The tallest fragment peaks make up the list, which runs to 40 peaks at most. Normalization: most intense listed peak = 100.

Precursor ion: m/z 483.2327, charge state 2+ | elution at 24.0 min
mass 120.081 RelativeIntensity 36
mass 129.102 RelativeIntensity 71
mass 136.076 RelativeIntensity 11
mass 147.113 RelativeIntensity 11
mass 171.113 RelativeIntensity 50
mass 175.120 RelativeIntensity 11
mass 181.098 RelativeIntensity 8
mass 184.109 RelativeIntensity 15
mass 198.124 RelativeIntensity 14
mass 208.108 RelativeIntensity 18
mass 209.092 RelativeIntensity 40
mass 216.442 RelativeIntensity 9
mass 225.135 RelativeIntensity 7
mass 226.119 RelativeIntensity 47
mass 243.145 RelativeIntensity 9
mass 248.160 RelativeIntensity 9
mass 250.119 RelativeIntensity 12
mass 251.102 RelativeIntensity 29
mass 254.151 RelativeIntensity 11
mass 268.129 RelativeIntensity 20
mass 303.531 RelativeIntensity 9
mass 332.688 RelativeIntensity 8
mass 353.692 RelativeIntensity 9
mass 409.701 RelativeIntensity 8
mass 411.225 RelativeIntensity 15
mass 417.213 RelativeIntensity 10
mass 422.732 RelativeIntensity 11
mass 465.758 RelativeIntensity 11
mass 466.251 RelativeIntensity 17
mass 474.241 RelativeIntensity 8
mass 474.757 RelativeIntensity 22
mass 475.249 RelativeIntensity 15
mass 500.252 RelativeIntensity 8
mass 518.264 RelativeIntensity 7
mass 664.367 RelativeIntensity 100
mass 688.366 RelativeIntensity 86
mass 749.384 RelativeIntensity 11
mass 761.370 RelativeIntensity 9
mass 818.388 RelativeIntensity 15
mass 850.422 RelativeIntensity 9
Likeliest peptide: FGGTQYHR
Assignment confidence: 0.90
Alternative assignments: none
PTMs: none; Elemental formula: C43H60N14O12; Theoretical neutral mass: 964.4515 Da; Mass error: -0.7 ppm; Share of listed intensity explained: 13%; Bonds covered: 4 of 7; Observed mass: 964.451 Da; Residues whose order the peaks leave open: G3-Q5, Y6-H7
Fragment matches:
mass 120.081 RelativeIntensity 36 ann imm. F
mass 129.102 RelativeIntensity 71 ann ?
mass 136.076 RelativeIntensity 11 ann imm. Y
mass 147.113 RelativeIntensity 11 ann ?
mass 171.113 RelativeIntensity 50 ann ?
mass 175.120 RelativeIntensity 11 ann y1
mass 181.098 RelativeIntensity 8 ann ?
mass 184.109 RelativeIntensity 15 ann ?
mass 198.124 RelativeIntensity 14 ann ?
mass 208.108 RelativeIntensity 18 ann ?
mass 209.092 RelativeIntensity 40 ann ?
mass 216.442 RelativeIntensity 9 ann ?
mass 225.135 RelativeIntensity 7 ann ?
mass 226.119 RelativeIntensity 47 ann ?
mass 243.145 RelativeIntensity 9 ann ?
mass 248.160 RelativeIntensity 9 ann ?
mass 250.119 RelativeIntensity 12 ann ?
mass 251.102 RelativeIntensity 29 ann ?
mass 254.151 RelativeIntensity 11 ann ?
mass 268.129 RelativeIntensity 20 ann ?
mass 303.531 RelativeIntensity 9 ann ?
mass 332.688 RelativeIntensity 8 ann ?
mass 353.692 RelativeIntensity 9 ann ?
mass 409.701 RelativeIntensity 8 ann y7^2
mass 411.225 RelativeIntensity 15 ann ?
mass 417.213 RelativeIntensity 10 ann ?
mass 422.732 RelativeIntensity 11 ann ?
mass 465.758 RelativeIntensity 11 ann ?
mass 466.251 RelativeIntensity 17 ann ?
mass 474.241 RelativeIntensity 8 ann ?
mass 474.757 RelativeIntensity 22 ann ?
mass 475.249 RelativeIntensity 15 ann y3
mass 500.252 RelativeIntensity 8 ann ?
mass 518.264 RelativeIntensity 7 ann ?
mass 664.367 RelativeIntensity 100 ann ?
mass 688.366 RelativeIntensity 86 ann ?
mass 749.384 RelativeIntensity 11 ann ?
mass 761.370 RelativeIntensity 9 ann y6
mass 818.388 RelativeIntensity 15 ann y7
mass 850.422 RelativeIntensity 9 ann ?

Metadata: The biological source of the sample is Cohnella sp. Sample details: strain: 56 VKM B-36720; genome: JAZDQE000000000; material: culture supernatant (secretome); extract: in-gel tryptic digest. Proteins were subjected to digestion with trypsin. Instrument and fragmentation method: Q Exactive HF, HCD.